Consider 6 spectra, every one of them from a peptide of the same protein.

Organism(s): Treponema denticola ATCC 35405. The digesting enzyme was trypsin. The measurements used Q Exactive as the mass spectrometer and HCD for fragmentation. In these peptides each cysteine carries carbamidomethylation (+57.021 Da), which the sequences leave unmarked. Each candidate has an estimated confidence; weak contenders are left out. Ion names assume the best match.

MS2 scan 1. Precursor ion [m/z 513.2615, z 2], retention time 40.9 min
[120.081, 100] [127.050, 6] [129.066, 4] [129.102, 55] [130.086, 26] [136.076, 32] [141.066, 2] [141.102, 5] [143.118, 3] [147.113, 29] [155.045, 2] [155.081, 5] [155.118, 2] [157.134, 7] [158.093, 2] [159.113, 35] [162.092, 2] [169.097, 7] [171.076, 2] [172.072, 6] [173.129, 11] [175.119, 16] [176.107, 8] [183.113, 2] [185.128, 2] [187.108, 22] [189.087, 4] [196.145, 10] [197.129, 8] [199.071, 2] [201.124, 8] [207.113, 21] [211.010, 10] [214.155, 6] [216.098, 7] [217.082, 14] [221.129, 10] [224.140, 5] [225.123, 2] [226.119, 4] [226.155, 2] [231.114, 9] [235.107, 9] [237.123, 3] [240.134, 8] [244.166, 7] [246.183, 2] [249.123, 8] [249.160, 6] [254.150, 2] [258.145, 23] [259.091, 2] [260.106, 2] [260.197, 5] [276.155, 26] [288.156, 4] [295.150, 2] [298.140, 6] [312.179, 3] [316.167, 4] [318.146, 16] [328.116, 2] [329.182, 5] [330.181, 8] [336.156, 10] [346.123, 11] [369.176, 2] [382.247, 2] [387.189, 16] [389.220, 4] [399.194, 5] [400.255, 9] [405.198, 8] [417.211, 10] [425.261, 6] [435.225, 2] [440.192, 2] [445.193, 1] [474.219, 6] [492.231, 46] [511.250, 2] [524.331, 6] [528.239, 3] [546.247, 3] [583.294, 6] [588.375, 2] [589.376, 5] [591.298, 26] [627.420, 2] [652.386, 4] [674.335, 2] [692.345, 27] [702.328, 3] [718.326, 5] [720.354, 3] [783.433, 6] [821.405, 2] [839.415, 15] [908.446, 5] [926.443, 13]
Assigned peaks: 147.113 -> y_1 +K; 276.155 -> y_2 +E; 405.198 -> y_3 +E; 492.231 -> y_4 +S; 591.298 -> y_5 +V; 692.345 -> y_6 +T; 839.415 -> y_7 +F; 926.443 -> y_8 +S; 187.108 -> b_2 +VS; 435.225 -> b_4 +FT; 129.102 -> y_1-H2O; 130.086 -> y_1-NH3; 258.145 -> y_2-H2O; 387.189 -> y_3-H2O; 474.219 -> y_4-H2O; 674.335 -> y_6-H2O; 821.405 -> y_7-H2O; 169.097 -> b_2-H2O; 316.167 -> b_3-H2O; 417.211 -> b_4-H2O; 159.113 -> a_2; 173.129 -> int TV-CO; 183.113 -> int TV-H2O; 189.087 -> int SE-CO; 199.071 -> int SE-H2O; 201.124 -> int TV; 207.113 -> int SF-CO; 217.082 -> int SE; 221.129 -> int FT-CO; 231.114 -> int FT-H2O; 235.107 -> int SF; 249.123 -> int FT; 259.091 -> int EE; 288.156 -> int TVS; 318.146 -> int SFT-H2O; 328.116 -> int SEE-H2O; 336.156 -> int SFT; 346.123 -> int SEE; 445.193 -> int VSEE; 120.081 -> imm(F)
ID: VSFTVSEEK (confidence 99%)

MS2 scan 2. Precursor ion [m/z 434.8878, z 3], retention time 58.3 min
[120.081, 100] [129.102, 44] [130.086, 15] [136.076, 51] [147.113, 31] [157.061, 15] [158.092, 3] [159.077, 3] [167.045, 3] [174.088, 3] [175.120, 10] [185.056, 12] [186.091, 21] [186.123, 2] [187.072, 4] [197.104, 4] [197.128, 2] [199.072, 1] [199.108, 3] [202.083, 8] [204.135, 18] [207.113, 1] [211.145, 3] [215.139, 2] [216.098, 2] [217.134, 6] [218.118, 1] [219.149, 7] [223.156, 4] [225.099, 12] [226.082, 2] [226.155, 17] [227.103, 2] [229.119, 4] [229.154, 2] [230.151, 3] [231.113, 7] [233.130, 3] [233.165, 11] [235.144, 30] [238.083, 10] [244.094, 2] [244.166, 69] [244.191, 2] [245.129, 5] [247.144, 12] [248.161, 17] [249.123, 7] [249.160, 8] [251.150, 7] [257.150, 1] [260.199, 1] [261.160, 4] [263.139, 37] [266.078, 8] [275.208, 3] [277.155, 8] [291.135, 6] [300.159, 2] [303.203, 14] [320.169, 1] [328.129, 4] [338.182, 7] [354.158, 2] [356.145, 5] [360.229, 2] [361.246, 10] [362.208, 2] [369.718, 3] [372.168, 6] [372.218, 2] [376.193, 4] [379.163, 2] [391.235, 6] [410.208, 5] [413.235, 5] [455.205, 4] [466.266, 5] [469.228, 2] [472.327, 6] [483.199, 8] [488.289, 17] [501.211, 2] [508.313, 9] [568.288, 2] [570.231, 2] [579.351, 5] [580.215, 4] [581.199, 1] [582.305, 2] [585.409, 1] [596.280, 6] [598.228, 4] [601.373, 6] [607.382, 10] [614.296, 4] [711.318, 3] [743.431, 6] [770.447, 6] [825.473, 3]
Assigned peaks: 147.113 -> y_1 +K; 244.166 -> y_2 +P; 391.235 -> y_3 +F; 488.289 -> y_4 +P; 601.373 -> y_5 +L; 369.718 -> y_6++ +H; 413.235 -> y_7++ +S; 202.083 -> b_2 +SN; 129.102 -> y_1-H2O; 130.086 -> y_1-NH3; 226.155 -> y_2-H2O; 185.056 -> b_2-NH3; 174.088 -> a_2; 320.169 -> int SHL-H2O; 338.182 -> int SHL; 354.158 -> int FSH-H2O; 372.168 -> int FSH; 501.211 -> int EFSH; 120.081 -> imm(F)
ID: SNEFSHLPFPK (confidence 99%)
Probable second peptide in the scan: VYVFLTK, 2+, precursor 435.26. Ions: 248.161 -> y_2; 263.139 -> b_2; 361.246 -> y_3; 362.208 -> b_3; 508.313 -> y_4; 607.382 -> y_5; 770.447 -> y_6

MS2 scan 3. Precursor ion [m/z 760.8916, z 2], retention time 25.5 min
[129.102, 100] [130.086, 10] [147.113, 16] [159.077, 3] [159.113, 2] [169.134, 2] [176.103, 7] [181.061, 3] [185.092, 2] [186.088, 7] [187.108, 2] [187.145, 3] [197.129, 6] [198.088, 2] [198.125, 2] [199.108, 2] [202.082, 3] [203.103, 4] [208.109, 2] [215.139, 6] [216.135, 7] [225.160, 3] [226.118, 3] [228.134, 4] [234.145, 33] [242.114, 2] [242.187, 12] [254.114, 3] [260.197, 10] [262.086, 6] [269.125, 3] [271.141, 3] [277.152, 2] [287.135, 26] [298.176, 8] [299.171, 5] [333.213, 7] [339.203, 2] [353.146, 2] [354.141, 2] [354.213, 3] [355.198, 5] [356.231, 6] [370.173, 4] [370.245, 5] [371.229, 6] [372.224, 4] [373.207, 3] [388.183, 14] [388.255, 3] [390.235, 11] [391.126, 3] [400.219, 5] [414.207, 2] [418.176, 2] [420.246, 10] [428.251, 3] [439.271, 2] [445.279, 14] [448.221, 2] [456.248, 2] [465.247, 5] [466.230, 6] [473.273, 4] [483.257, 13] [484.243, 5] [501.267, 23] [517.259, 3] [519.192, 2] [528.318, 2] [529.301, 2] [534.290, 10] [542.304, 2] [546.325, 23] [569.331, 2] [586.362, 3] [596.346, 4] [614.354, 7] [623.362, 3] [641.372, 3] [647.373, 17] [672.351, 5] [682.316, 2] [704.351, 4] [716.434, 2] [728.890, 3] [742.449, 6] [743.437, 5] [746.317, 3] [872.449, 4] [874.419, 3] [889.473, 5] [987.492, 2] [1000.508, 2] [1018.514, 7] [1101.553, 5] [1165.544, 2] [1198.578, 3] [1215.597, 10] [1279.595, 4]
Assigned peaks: 147.113 -> y_1 +K; 234.145 -> y_2 +S; 333.213 -> y_3 +V; 420.246 -> y_4 +S; 534.290 -> y_5 +N; 647.373 -> y_6 +L; 889.473 -> y_8 +QN; 1018.514 -> y_9 +E; 1165.544 -> y_10 +M[Oxidation]; 1279.595 -> y_11 +N; 704.351 -> y_12++ +K; 242.187 -> b_2 +LK; 356.231 -> b_3 +N; 874.419 -> b_7; 987.492 -> b_8 +L; 129.102 -> y_1-H2O; 130.086 -> y_1-NH3; 216.135 -> y_2-H2O; 517.259 -> y_5-NH3; 872.449 -> y_8-NH3; 1000.508 -> y_9-H2O; 1101.553 -> y_10-CH4SO; 1215.597 -> y_11-CH4SO; 672.351 -> y_12-CH4SO++; 225.160 -> b_2-NH3; 339.203 -> b_3-NH3; 728.890 -> parent-CH4SO++; 388.183 -> int NSVS; 391.126 -> int NM[Oxidation]E
ID: LKNM[Oxidation]EQNLNSVSK (confidence 99%)

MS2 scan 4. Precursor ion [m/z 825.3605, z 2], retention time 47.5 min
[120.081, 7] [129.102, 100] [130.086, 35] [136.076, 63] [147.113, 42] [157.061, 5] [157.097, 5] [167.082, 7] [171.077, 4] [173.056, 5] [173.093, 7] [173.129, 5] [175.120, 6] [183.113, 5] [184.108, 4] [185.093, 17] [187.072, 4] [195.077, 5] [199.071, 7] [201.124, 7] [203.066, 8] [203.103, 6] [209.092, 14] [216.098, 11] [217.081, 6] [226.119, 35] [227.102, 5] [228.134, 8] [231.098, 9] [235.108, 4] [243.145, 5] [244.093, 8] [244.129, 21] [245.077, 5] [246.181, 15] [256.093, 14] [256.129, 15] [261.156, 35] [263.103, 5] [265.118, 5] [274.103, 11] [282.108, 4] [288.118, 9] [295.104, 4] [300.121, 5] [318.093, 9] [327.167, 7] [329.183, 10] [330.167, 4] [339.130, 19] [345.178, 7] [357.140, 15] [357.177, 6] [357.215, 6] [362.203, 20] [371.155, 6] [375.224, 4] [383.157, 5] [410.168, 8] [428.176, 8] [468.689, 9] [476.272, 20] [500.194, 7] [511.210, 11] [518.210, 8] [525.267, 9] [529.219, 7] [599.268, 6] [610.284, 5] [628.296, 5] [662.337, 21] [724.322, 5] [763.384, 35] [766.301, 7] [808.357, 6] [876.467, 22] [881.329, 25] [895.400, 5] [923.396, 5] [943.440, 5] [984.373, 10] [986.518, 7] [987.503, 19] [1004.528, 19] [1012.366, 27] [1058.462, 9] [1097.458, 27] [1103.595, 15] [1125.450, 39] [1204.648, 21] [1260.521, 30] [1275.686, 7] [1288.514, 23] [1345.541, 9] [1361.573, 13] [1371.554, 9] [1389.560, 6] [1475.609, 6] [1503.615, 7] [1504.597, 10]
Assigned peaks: 147.113 -> y_1 +K; 261.156 -> y_2 +N; 362.203 -> y_3 +T; 525.267 -> y_4 +Y; 203.066 -> b_2 +SD; 318.093 -> b_3 +D; 766.301 -> b_6 +EYR; 881.329 -> b_7 +D; 1012.366 -> b_8 +M; 1125.450 -> b_9 +L; 1288.514 -> b_10 +Y; 1389.560 -> b_11 +T; 1503.615 -> b_12 +N; 129.102 -> y_1-H2O; 130.086 -> y_1-NH3; 243.145 -> y_2-H2O; 244.129 -> y_2-NH3; 345.178 -> y_3-NH3; 1371.554 -> b_11-H2O; 984.373 -> a_8; 1097.458 -> a_9; 1260.521 -> a_10; 1361.573 -> a_11; 1475.609 -> a_12; 136.076 -> imm(Y)
ID: SDDEYRDMLYTNK (confidence 99%)

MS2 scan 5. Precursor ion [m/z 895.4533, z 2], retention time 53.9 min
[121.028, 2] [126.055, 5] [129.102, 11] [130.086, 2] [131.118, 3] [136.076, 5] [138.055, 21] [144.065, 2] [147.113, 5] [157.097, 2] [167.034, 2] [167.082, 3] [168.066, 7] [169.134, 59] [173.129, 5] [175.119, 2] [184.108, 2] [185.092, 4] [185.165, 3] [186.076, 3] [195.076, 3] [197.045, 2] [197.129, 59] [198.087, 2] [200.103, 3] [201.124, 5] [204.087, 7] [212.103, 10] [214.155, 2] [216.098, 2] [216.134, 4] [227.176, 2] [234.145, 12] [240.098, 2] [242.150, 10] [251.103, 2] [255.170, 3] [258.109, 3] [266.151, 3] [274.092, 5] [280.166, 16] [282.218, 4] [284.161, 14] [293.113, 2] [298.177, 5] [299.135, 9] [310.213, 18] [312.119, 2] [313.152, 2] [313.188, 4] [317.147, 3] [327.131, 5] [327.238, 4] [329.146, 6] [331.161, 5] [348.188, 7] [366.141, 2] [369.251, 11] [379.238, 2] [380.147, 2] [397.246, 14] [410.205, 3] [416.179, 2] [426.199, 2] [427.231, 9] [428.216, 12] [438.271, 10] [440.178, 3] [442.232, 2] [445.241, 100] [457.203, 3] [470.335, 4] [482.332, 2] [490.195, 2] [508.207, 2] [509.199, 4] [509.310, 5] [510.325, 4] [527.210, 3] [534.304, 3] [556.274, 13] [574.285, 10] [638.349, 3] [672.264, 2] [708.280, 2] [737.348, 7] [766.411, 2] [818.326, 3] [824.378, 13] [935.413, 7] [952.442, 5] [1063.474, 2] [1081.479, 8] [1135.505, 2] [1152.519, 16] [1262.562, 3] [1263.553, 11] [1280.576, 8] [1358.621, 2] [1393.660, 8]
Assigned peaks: 147.113 -> y_1 +K; 234.145 -> y_2 +S; 348.188 -> y_3 +N; 445.241 -> y_4 +P; 574.285 -> y_5 +E; 737.348 -> y_6 +Y; 824.378 -> y_7 +S; 952.442 -> y_8 +Q; 1081.479 -> y_9 +E; 1152.519 -> y_10 +A; 1280.576 -> y_11 +Q; 1393.660 -> y_12 +I; 201.124 -> b_2 +LS; 298.177 -> b_3 +P; 397.246 -> b_4 +V; 510.325 -> b_5 +I; 129.102 -> y_1-H2O; 130.086 -> y_1-NH3; 216.134 -> y_2-H2O; 331.161 -> y_3-NH3; 427.231 -> y_4-H2O; 428.216 -> y_4-NH3; 556.274 -> y_5-H2O; 935.413 -> y_8-NH3; 1063.474 -> y_9-H2O; 1262.562 -> y_11-H2O; 1263.553 -> y_11-NH3; 280.166 -> b_3-H2O; 379.238 -> b_4-H2O; 173.129 -> a_2; 369.251 -> a_4; 482.332 -> a_5; 157.097 -> int SP-CO; 167.082 -> int SP-H2O; 169.134 -> int PV-CO; 184.108 -> int PN-CO; 185.092 -> int SP; 197.129 -> int PV; 198.087 -> int QS-H2O; 200.103 -> int QA; 212.103 -> int PN; 214.155 -> int IQ-CO; 216.098 -> int QS; 240.098 -> int EQ-H2O; 242.150 -> int IQ; 251.103 -> int SY; 258.109 -> int EQ; 266.151 -> int SPV-H2O; 284.161 -> int SPV; 293.113 -> int YE; 299.135 -> int PNS; 310.213 -> int PVI; 313.188 -> int IQA; 329.146 -> int QAE; 380.147 -> int SYE; 416.179 -> int AEQS; 438.271 -> int PVIQ; 442.232 -> int IQAE; 457.203 -> int QAEQ; 508.207 -> int EQSY; 509.310 -> int PVIQA; 638.349 -> int PVIQAE; 136.076 -> imm(Y)
ID: LSPVIQAEQSYEPNSK (confidence 99%)

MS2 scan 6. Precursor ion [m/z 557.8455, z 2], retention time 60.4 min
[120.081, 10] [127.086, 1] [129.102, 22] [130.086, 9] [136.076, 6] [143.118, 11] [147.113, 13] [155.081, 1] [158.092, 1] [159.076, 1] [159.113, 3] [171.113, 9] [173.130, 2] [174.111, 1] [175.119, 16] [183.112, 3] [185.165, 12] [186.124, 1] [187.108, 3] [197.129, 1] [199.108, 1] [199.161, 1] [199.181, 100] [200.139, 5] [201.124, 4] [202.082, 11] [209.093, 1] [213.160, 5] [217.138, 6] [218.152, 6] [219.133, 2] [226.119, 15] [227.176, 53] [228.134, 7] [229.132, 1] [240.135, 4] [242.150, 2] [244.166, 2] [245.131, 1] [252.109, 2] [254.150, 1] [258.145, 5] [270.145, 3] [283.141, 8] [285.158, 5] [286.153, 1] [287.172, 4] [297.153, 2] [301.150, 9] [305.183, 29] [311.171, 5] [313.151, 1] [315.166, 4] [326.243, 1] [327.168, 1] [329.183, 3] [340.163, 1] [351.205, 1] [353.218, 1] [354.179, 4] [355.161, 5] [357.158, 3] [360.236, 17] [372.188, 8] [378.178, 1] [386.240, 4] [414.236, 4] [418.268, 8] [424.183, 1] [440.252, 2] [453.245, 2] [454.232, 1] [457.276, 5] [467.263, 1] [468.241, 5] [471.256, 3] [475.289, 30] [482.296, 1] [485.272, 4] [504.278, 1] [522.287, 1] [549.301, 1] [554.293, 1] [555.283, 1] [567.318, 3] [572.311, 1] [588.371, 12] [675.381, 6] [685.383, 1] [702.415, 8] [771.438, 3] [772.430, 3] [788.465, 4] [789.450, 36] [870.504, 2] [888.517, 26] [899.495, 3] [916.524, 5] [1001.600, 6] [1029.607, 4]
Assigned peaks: 147.113 -> y_1 +K; 218.152 -> y_2 +A; 305.183 -> y_3 +S; 418.268 -> y_4 +L; 475.289 -> y_5 +G; 588.371 -> y_6 +I; 702.415 -> y_7 +N; 789.450 -> y_8 +S; 888.517 -> y_9 +V; 1001.600 -> y_10 +L; 227.176 -> b_2 +IL; 326.243 -> b_3 +V; 129.102 -> y_1-H2O; 130.086 -> y_1-NH3; 200.139 -> y_2-H2O; 201.124 -> y_2-NH3; 287.172 -> y_3-H2O; 457.276 -> y_5-H2O; 685.383 -> y_7-NH3; 771.438 -> y_8-H2O; 870.504 -> y_9-H2O; 199.181 -> a_2; 143.118 -> int IG-CO; 159.076 -> int SA; 159.113 -> int VS-CO; 171.113 -> int IG; 185.165 -> int LV-CO; 187.108 -> int VS; 202.082 -> int SN; 213.160 -> int LV; 228.134 -> int NI; 240.135 -> int GLS-H2O; 258.145 -> int GLS; 283.141 -> int VSN-H2O; 285.158 -> int NIG; 301.150 -> int VSN; 315.166 -> int SNI; 329.183 -> int GLSA; 372.188 -> int SNIG; 414.236 -> int LVSN
ID: ILVSNIGLSAK (confidence 99%)

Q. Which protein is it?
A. Alpha-2-macroglobulin family protein (TDE_2137, Q73KT0).